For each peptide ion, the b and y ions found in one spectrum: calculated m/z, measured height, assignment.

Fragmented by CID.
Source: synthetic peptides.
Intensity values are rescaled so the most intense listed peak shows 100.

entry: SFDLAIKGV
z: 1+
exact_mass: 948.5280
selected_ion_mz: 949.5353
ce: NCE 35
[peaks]
m/z = 862.503 intensity = 1 ann = y(8)
m/z = 832.456 intensity = 70 ann = b(8)
m/z = 775.435 intensity = 12 ann = b(7)
m/z = 715.435 intensity = 8 ann = y(7)
m/z = 647.340 intensity = 93 ann = b(6)
m/z = 600.408 intensity = 21 ann = y(6)
m/z = 534.256 intensity = 100 ann = b(5)
m/z = 487.324 intensity = 10 ann = y(5)
m/z = 463.219 intensity = 13 ann = b(4)
m/z = 416.287 intensity = 19 ann = y(4)
m/z = 350.135 intensity = 18 ann = b(3)
m/z = 303.203 intensity = 25 ann = y(3)

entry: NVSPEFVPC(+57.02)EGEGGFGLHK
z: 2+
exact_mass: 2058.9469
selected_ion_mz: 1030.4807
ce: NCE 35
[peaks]
m/z = 1913.849 intensity = 1 ann = b(18)
m/z = 1846.843 intensity = 1 ann = y(17)
m/z = 1776.790 intensity = 1 ann = b(17)
m/z = 1759.811 intensity = 4 ann = y(16)
m/z = 1663.706 intensity = 1 ann = b(16)
m/z = 1662.758 intensity = 1 ann = y(15)
m/z = 1606.684 intensity = 1 ann = b(15)
m/z = 1533.715 intensity = 3 ann = y(14)
m/z = 1459.616 intensity = 1 ann = b(14)
m/z = 1402.594 intensity = 1 ann = b(13)
m/z = 1386.647 intensity = 9 ann = y(13)
m/z = 1345.573 intensity = 1 ann = b(12)
m/z = 1287.579 intensity = 100 ann = y(12)
m/z = 1216.530 intensity = 1 ann = b(11)
m/z = 1190.526 intensity = 2 ann = y(11)
m/z = 1159.509 intensity = 3 ann = b(10)
m/z = 973.459 intensity = 3 ann = y(18)++
m/z = 957.428 intensity = 3 ann = b(18)++
m/z = 923.925 intensity = 34 ann = y(17)++
m/z = 901.453 intensity = 7 ann = y(9)
m/z = 880.409 intensity = 48 ann = y(16)++
m/z = 870.436 intensity = 1 ann = b(8)
m/z = 844.431 intensity = 1 ann = y(8)
m/z = 831.883 intensity = 1 ann = y(15)++
m/z = 773.383 intensity = 21 ann = b(7)
m/z = 767.361 intensity = 2 ann = y(14)++
m/z = 715.389 intensity = 4 ann = y(7)
m/z = 693.827 intensity = 1 ann = y(13)++
m/z = 674.314 intensity = 4 ann = b(6)
m/z = 658.367 intensity = 2 ann = y(6)
m/z = 644.293 intensity = 3 ann = y(12)++
m/z = 601.346 intensity = 1 ann = y(5)
m/z = 527.246 intensity = 1 ann = b(5)
m/z = 454.277 intensity = 1 ann = y(4)
m/z = 398.203 intensity = 1 ann = b(4)
m/z = 397.256 intensity = 1 ann = y(3)
m/z = 301.151 intensity = 1 ann = b(3)

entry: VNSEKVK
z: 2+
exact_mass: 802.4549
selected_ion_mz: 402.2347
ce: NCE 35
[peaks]
m/z = 704.394 intensity = 28 ann = y(6)
m/z = 657.357 intensity = 16 ann = b(6)
m/z = 590.351 intensity = 100 ann = y(5)
m/z = 558.288 intensity = 5 ann = b(5)
m/z = 503.319 intensity = 9 ann = y(4)
m/z = 430.193 intensity = 4 ann = b(4)
m/z = 374.276 intensity = 13 ann = y(3)
m/z = 352.701 intensity = 38 ann = y(6)++
m/z = 329.182 intensity = 1 ann = b(6)++
m/z = 301.151 intensity = 5 ann = b(3)
m/z = 295.679 intensity = 2 ann = y(5)++
m/z = 279.648 intensity = 1 ann = b(5)++
m/z = 252.163 intensity = 1 ann = y(4)++
m/z = 246.181 intensity = 5 ann = y(2)
m/z = 214.119 intensity = 30 ann = b(2)
m/z = 147.113 intensity = 6 ann = y(1)